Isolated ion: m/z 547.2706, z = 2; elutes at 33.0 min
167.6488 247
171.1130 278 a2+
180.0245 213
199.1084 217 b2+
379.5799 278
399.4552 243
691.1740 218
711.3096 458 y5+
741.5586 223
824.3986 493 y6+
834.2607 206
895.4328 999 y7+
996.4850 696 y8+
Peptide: PTAIEFMER [very high, 99%]
Formula: C48H76N12O15S
Matched intensity: 66%
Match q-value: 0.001
Protein's organism: Eubacterium maltosivorans
Observed mass: 1092.527 Da
Specificity: one end was not made by the enzyme
Order not shown by the fragments: E5-R9

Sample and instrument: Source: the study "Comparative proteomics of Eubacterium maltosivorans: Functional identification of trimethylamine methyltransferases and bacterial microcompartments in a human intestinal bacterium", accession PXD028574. The biological source of the sample is Eubacterium maltosivorans. Conditions of this sample: material: cells; medium: basal medium with 2.5 g/L peptone and 2.5 g/L yeast extract; treatment: carnitine; dose: 20 mM; time: late exponential phase. Proteins were cut into peptides with trypsin. The fragmentation method was HCD, and the measurements were made on Orbitrap Exploris 480.